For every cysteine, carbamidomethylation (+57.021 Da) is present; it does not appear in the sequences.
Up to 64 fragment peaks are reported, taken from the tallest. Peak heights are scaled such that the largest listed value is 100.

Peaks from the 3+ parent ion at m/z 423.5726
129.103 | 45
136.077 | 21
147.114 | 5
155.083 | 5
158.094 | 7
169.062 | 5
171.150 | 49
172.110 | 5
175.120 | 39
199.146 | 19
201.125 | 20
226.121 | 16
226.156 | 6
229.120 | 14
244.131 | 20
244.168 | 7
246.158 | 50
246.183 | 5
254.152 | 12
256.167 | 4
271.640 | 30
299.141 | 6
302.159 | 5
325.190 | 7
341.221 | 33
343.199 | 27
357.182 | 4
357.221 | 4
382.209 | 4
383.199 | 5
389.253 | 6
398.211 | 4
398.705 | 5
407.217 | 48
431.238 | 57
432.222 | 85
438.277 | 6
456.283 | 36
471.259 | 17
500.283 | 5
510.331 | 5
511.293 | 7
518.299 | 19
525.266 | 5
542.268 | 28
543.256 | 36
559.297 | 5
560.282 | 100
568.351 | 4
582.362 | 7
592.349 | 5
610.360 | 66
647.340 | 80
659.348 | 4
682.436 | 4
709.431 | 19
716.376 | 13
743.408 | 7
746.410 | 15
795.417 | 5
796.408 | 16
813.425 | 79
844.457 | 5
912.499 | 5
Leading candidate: LDKVPGVQGQ(+0.98)AR
Estimated probability: 0.85
Close rivals: LDKVPGVQ(+0.98)GQAR 0.10
Elemental formula: C54H93N17O18
Precursor error: +5.9 ppm
Bond coverage: 9 of 11
Order not shown by the fragments: L1-D2, G9-Q10
Explained peaks (best match): 560.282 is y5; 432.222 is y4; 813.425 is y8; 610.360 is b6; 246.158 is y2; 407.217 is y8²⁺; 175.120 is y1; 543.256 is y5-NH3; 456.283 is b4; 343.199 is internal-DKV; 201.125 is a2; 244.131 is internal-DK; 709.431 is b7; 796.408 is y8-NH3; 229.120 is b2; 716.376 is y7; 254.152 is internal-VPG; 582.362 is a6; 158.094 is y1-NH3; 438.277 is b4-H2O; 398.705 is y8-NH3²⁺; 592.349 is b6-H2O; 155.083 is internal-PG; 912.499 is y9; 659.348 is y6; 357.221 is b3; 382.209 is internal-PGVQ

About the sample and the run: Origin (species): Homo sapiens. Digested with trypsin. Peptide fragmentation: HCD.